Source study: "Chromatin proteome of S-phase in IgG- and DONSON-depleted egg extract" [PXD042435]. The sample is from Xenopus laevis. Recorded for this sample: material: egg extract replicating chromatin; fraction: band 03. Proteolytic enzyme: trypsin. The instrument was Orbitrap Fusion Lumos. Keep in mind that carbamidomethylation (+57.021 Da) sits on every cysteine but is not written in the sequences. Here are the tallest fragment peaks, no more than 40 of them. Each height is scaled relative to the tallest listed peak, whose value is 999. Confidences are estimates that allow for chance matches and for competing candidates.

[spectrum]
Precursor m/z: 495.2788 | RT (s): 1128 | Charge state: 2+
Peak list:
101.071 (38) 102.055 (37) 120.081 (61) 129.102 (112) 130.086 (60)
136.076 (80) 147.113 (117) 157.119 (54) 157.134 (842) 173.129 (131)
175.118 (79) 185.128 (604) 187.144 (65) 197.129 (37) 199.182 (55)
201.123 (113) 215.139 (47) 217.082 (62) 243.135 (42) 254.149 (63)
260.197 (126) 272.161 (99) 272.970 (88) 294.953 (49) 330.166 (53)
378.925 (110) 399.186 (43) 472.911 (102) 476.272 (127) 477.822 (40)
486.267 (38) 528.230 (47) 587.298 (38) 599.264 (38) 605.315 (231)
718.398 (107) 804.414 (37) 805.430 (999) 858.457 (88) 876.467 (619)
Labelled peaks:
| m/z | ion |
|---|---|
| 102.055 | E immonium |
| 129.102 | y1-H2O |
| 130.086 | y1-NH3 |
| 147.113 | y1 |
| 157.134 | a2 |
| 173.129 | internal-SL-CO |
| 185.128 | b2 |
| 201.123 | internal-SL |
| 215.139 | internal-LE-CO |
| 217.082 | internal-ES |
| 243.135 | internal-LE |
| 254.149 | b3-H2O |
| 260.197 | y2 |
| 272.161 | b3 |
| 330.166 | internal-SLE |
| 476.272 | y4 |
| 587.298 | y5-H2O |
| 605.315 | y5 |
| 718.398 | y6 |
| 805.430 | y7 |
| 858.457 | y8-H2O |
| 876.467 | y8 |
Peptide matches:
1. IASLESELK - 0.99
Mods: none | Mass error: -1.0 ppm | Explained intensity: 82% | Stretches of unproven order: S6-E7